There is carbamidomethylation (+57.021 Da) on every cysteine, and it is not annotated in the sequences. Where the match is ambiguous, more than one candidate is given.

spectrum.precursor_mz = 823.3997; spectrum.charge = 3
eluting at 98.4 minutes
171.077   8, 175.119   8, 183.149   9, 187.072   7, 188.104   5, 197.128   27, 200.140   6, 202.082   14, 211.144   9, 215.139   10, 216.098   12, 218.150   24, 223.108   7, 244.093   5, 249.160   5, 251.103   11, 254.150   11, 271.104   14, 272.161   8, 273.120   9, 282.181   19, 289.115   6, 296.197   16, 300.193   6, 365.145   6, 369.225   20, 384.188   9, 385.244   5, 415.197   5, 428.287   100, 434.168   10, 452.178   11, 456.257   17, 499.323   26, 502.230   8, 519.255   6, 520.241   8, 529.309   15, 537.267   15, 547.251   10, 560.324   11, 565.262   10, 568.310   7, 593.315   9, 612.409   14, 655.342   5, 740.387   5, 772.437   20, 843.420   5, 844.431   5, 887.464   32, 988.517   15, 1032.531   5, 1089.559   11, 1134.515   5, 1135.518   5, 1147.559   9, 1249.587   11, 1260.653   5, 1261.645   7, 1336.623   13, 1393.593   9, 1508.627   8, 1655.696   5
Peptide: YSNSLPVVSNASCTTN[Deamidated]CLAPLAK (0.99)
Chemical formula: C104H170N28O37S2; Precursor mass error: +2.0 ppm; Backbone bonds with an ion: 14 of 22; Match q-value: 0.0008; Order not shown by the fragments: Y1-S2, P6-A11, P20-L21, A22-K23
Matched peaks:
internal-LP-CO 183.15
internal-PV 197.13
y2-H2O+ 200.14
internal-SN 202.08
internal-LP 211.14
y2+ 218.15
a2+ 223.11
b2+ 251.10
internal-SNS-H2O 271.10
internal-SNA 273.12
internal-LAP 282.18
internal-SNS 289.12
internal-PVV 296.20
b3+ 365.15
y4+ 428.29
b4-H2O+ 434.17
b4+ 452.18
y5+ 499.32
a5+ 537.27
b5-H2O+ 547.25
b5+ 565.26
internal-PVVSNA 568.31
y6+ 612.41
y7+ 772.44
b8-NH3+ 843.42
y8+ 887.46
y9+ 988.52
y10+ 1089.56
y11+ 1249.59
y12+ 1336.62

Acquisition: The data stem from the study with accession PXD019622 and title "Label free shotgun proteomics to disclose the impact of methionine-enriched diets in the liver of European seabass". Sample source (organism): Dicentrarchus labrax. Recorded for this sample: material: liver; time: 85 days of feeding. Digested with trypsin. These spectra were measured on Q Exactive.